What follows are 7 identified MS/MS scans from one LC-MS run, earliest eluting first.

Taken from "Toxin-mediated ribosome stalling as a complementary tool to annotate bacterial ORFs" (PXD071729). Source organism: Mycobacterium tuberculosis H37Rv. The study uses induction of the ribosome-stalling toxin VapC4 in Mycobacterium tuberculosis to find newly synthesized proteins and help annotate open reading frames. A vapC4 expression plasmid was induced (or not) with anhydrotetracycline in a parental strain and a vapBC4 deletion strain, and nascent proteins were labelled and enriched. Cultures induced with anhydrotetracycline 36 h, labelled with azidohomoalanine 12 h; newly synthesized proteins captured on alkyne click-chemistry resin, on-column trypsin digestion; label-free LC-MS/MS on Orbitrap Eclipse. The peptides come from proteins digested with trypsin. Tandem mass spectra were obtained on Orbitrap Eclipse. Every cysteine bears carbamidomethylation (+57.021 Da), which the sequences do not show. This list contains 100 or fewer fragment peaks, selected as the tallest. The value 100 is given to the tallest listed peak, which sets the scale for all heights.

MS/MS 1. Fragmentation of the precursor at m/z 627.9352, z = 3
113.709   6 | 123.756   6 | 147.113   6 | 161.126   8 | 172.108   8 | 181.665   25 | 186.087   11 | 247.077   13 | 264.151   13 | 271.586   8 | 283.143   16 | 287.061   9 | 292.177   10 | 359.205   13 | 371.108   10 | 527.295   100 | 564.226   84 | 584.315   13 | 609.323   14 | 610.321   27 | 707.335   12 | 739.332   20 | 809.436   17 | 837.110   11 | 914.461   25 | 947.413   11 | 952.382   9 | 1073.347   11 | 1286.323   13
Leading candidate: MDGTPGHDDM(ox)PGQPAPSR (90%)
Mods: oxidation on M10
From protein: Probable O-methyltransferase Rv1220c (Rv1220c, P9WJZ7)
Location: 1-18
Ion assignments: y5 at 527.295 | y14(2+) at 739.332 | y8 at 809.436 | int PGQ at 283.143 | y5(2+) at 264.151 | b2 at 247.077 | y3 at 359.205 | y14-64(2+) at 707.335

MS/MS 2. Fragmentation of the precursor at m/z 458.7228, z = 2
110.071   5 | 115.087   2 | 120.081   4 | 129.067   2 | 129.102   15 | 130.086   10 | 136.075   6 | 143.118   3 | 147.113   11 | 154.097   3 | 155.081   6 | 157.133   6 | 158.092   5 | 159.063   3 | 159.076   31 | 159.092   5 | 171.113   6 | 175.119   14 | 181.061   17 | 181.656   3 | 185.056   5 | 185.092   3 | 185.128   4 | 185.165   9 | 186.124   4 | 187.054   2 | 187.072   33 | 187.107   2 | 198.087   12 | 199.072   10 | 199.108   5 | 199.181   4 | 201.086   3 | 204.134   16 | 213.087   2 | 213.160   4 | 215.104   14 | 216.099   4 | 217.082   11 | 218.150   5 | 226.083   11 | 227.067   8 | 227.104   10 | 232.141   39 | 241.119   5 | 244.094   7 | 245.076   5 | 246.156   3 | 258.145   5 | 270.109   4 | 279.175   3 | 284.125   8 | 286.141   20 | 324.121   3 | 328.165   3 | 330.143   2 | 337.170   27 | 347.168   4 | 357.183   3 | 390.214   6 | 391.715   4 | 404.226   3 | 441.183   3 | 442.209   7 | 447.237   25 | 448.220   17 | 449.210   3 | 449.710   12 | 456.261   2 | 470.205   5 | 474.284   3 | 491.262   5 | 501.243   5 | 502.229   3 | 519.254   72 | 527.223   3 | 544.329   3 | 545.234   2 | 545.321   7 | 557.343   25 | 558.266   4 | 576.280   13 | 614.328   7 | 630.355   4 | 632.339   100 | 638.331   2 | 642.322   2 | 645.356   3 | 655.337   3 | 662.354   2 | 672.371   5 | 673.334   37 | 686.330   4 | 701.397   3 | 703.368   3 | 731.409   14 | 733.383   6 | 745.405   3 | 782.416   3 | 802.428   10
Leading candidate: DEDPTAIR (85%)
Mods: none
From protein: UDP-N-acetylmuramoyl-L-alanyl-D-glutamate--2,6-diaminopimelate ligase (murE, P9WJL3)
Location: 452-459
Ion assignments: y5 at 557.343 | y1 at 175.119 | a2 at 217.082 | b2-18 at 227.067 | y1-17 at 158.092 | y6 at 672.371 | b2 at 245.076 | y5(2+) at 279.175 | y6-17 at 655.337
Further peaks fit a co-eluting peptide: DAVLATDGR/2 at m/z 459.24, with b2 at 187.072 | y2 at 232.141 | b3 at 286.141 | y3 at 347.168 | y4 at 448.220 | y5 at 519.254 | y6 at 632.339 | y7 at 731.409

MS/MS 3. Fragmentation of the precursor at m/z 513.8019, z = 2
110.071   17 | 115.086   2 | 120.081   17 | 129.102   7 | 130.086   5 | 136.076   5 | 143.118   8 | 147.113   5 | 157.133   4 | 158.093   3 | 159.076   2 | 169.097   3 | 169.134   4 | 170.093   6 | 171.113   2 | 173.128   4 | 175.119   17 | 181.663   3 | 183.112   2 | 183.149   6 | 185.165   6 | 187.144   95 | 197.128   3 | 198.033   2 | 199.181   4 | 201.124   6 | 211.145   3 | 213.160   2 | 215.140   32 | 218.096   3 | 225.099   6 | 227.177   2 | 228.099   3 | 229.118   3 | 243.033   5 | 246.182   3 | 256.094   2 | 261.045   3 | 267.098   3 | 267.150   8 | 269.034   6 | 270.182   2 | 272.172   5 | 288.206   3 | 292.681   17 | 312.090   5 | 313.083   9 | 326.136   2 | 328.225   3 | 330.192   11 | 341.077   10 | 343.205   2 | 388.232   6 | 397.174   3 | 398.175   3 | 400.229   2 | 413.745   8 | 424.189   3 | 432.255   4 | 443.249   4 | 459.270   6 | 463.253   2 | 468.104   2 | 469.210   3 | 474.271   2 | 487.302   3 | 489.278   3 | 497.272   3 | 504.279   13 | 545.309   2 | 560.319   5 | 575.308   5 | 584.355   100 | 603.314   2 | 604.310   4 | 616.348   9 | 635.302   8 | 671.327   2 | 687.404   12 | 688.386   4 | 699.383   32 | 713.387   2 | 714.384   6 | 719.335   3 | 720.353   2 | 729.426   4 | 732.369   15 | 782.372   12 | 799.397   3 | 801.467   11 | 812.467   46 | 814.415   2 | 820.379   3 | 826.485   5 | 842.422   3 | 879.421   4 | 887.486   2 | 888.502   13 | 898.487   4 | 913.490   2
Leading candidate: TLLDPVGGVR (99%)
Mods: none
From protein: DNA ADP-ribosyl transferase (darT, O53604)
Location: 211-220
Ion assignments: y6 at 584.355 | a2 at 187.144 | y8 at 812.467 | y7 at 699.383 | b2 at 215.140 | y1 at 175.119 | y6(2+) at 292.681 | y4 at 388.232 | int LD-28 at 201.124 | int LL-28 at 199.181 | b4 at 443.249 | int LD at 229.118 | b3 at 328.225 | b2-18 at 197.128 | y5 at 487.302 | y1-17 at 158.093 | int LL at 227.177

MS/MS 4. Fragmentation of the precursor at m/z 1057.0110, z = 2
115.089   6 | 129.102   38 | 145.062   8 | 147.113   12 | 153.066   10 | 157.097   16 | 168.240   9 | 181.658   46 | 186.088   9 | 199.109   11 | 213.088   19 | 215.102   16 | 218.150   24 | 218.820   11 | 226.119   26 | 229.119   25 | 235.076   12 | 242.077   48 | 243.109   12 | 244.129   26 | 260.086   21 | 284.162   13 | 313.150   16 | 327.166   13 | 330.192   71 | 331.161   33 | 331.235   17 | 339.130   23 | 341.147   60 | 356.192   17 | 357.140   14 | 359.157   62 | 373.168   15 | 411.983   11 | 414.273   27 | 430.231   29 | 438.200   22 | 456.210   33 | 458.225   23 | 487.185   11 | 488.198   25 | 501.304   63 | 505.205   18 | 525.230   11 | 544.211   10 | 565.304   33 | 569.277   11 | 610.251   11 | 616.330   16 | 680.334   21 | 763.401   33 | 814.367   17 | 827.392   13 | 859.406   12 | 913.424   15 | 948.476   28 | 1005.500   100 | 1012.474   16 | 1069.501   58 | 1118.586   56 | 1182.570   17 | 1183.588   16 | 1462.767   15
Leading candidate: VDSGVETGSVIGGQFDSM(ox)LAK (99%)
Mods: oxidation on M18
From protein: Biotin-dependent acyl-coenzyme A carboxylase alpha3 subunit (accA3, P96890)
Location: 377-397
Ion assignments: y10-64 at 1005.500 | y5-64 at 501.304 | b4 at 359.157 | b4-18 at 341.147 | y10 at 1069.501 | y11-64 at 1118.586 | int DSG-18 at 242.077 | y1-18 at 129.102 | y7-64 at 763.401 | y5 at 565.304 | a4 at 331.161 | a5 at 430.231 | y9-64 at 948.476 | y4-64 at 414.273 | int SGV-18 at 226.119 | int SGV at 244.129 | y2 at 218.150 | b5 at 458.225 | int DSG at 260.086 | y6 at 680.334 | b9-18 at 814.367 | int IGGQ at 356.192 | y3 at 331.235 | y11 at 1182.570 | b2 at 215.102 | y6-64 at 616.330 | y9 at 1012.474 | b10-18 at 913.424 | y7 at 827.392 | int GGQ at 243.109 | y1 at 147.113

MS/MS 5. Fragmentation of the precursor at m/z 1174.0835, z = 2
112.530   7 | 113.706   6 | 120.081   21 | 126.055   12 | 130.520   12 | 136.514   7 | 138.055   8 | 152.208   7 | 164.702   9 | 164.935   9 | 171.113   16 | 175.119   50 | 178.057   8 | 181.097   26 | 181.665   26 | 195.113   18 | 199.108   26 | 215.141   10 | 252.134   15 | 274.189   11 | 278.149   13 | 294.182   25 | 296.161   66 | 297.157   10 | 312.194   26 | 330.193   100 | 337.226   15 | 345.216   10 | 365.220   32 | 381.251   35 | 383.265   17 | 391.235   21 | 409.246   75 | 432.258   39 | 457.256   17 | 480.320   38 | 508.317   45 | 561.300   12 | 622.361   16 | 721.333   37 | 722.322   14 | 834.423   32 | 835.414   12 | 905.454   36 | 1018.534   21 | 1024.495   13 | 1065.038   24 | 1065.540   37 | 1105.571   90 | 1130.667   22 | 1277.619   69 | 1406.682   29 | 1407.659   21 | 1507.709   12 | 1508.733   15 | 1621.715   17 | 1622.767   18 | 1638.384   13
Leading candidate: FAPPTLVNTEGDSLAICEASVR (99%)
Mods: only the fixed ones
From protein: Uncharacterized protein (Rv0613c, I6Y897)
Location: 654-675
Ion assignments: y10 at 1105.571 | int PPTL at 409.246 | y12 at 1277.619 | int PPT at 296.161 | y1 at 175.119 | int PPTLV at 508.317 | y4 at 432.258 | y6 at 721.333 | y20(2+) 13C at 1065.540 | y8 at 905.454 | y7 at 834.423 | int PTL at 312.194 | int PTL-18 at 294.182 | y20(2+) at 1065.038 | y9 at 1018.534 | Imm-F at 120.081 | int PPTLVN at 622.361 | int PPT-18 at 278.149 | y14 at 1507.709 | y5 at 561.300 | y2 at 274.189

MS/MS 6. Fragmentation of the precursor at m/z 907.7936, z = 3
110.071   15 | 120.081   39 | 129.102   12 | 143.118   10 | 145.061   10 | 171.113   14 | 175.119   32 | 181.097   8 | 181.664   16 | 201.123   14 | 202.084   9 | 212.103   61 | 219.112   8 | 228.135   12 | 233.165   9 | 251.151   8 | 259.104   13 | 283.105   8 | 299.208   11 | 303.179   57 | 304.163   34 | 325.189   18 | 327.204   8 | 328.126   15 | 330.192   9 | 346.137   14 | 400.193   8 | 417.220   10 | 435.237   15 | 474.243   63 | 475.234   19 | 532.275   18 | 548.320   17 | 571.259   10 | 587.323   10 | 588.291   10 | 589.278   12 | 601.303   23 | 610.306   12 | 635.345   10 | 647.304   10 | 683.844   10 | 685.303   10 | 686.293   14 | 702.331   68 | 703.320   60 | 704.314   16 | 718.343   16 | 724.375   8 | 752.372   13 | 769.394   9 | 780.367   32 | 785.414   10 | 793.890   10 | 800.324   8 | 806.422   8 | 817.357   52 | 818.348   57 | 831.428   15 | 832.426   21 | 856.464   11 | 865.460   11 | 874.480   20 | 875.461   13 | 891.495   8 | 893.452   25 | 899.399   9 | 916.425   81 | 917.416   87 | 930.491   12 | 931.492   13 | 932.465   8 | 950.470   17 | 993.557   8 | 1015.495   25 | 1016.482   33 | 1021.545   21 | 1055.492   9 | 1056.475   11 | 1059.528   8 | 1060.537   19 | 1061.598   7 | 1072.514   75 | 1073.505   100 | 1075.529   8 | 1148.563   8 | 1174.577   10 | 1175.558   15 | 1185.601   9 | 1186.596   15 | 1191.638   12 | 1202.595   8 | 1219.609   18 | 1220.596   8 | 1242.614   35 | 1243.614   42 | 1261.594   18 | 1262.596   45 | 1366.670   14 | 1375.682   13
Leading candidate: SGGGSPTVHIGPTAFLGLGVVDNNGNGAR (99%)
Mods: none
From protein: Serine protease, putative (MT0133, L7N4F0)
Location: 255-283
Ion assignments: y9 at 916.425 | y11 at 1072.514 | y7 at 702.331 | y5 at 474.243 | y3 at 303.179 | y8 at 817.357 | y13 13C at 1243.614 | Imm-F at 120.081 | y13 at 1242.614 | y1 at 175.119 | b9 at 780.367 | y10 at 1015.495 | b10 at 893.452 | b14-18(2+) at 601.303 | b14 at 1219.609 | int PTVHI at 548.320 | b11 at 950.470 | b5-18 at 328.126 | Imm-H at 110.071 | int PTVH at 435.237 | b15 at 1366.670 | int IG at 171.113 | b5 at 346.137 | int TV at 201.123 | a9 at 752.372 | b4 at 259.104 | int GLG at 228.135 | b14(2+) at 610.306 | a10 at 865.460 | y7-17 at 685.303 | y6-17 at 571.259 | y6 at 588.291 | int IG-28 at 143.118 | y4 at 417.220 | b2 at 145.061 | b15(2+) at 683.844 | int PTAFLG at 587.323 | y12 at 1185.601 | b3 at 202.084 | y11-17 at 1055.492 | y9-17 at 899.399 | y4-17 at 400.193 | b11-18 at 932.465 | int AF at 219.112 | int GLGV at 327.204 | b13 at 1148.563 | int HI at 251.151 | y8-17 at 800.324
Further peaks fit a co-eluting peptide: DIPNISDEVLADLDER/2 at m/z 907.45, with y2 at 304.163 | y4 at 532.275 | y5 at 647.304 | y6 at 718.343 | y7 at 831.428 | y8 at 930.491 | y9 at 1059.528 | y11 at 1261.594

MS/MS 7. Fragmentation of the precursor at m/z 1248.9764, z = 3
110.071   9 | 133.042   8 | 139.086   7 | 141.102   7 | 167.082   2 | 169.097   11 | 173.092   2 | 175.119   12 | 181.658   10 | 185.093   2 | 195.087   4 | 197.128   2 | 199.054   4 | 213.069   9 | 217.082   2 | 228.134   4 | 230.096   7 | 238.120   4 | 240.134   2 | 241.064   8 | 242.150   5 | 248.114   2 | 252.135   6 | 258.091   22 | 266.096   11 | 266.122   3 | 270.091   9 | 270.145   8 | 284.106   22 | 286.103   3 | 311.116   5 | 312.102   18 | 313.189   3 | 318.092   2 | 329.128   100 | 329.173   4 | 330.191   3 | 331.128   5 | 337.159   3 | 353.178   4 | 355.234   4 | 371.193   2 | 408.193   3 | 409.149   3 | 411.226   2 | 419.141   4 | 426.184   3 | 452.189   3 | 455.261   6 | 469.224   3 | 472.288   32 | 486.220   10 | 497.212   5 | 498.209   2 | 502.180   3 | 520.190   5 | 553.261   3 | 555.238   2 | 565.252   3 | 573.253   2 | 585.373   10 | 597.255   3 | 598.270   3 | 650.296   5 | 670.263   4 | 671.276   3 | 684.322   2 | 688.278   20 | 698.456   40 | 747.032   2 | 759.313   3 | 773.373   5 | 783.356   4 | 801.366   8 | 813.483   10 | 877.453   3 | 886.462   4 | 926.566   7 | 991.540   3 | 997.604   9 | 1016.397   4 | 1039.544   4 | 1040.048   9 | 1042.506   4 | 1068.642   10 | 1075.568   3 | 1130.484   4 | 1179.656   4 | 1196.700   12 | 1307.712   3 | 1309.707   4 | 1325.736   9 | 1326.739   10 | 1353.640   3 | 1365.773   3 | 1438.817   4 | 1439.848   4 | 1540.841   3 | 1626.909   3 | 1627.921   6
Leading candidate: CPAPATTDSDILGALLAHGAADSTLEQAALDLLPTVR (99%)
Mods: only the fixed ones
From protein: Amidophosphoribosyltransferase (purF, P9WHQ7)
Location: 160-196
Ion assignments: b3 at 329.128 | y6 at 698.456 | y4 at 472.288 | b2 at 258.091 | y11 at 1196.700 | y1 at 175.119 | int PA at 169.097 | y10 at 1068.642 | int PATTD at 486.220 | y5 at 585.373 | y12 13C at 1326.739 | y7 at 813.483 | y12 at 1325.736 | y9 at 997.604 | Imm-H at 110.071 | y20(2+) 13C at 1040.048 | int PAT at 270.145 | a1 at 133.042 | a2 at 230.096 | y8 at 926.566 | int PA-28 at 141.102 | y4-17 at 455.261 | int PAT-18 at 252.135 | y15 13C at 1627.921 | b5 at 497.212 | int LGA at 242.150 | b3-18 at 311.116 | y4-17(2+) at 228.134 | y13 at 1438.817 | y20(2+) at 1039.544 | int HG at 195.087 | b10 at 1016.397 | int TDSD at 419.141 | int ILGA at 355.234 | y15 at 1626.909 | a5 at 469.224 | int AHGA at 337.159 | b4 at 426.184 | b6 at 598.270 | int PATTDS at 573.253 | int DSD at 318.092 | int LEQ at 371.193 | int APA at 240.134 | int TD at 217.082 | int AT at 173.092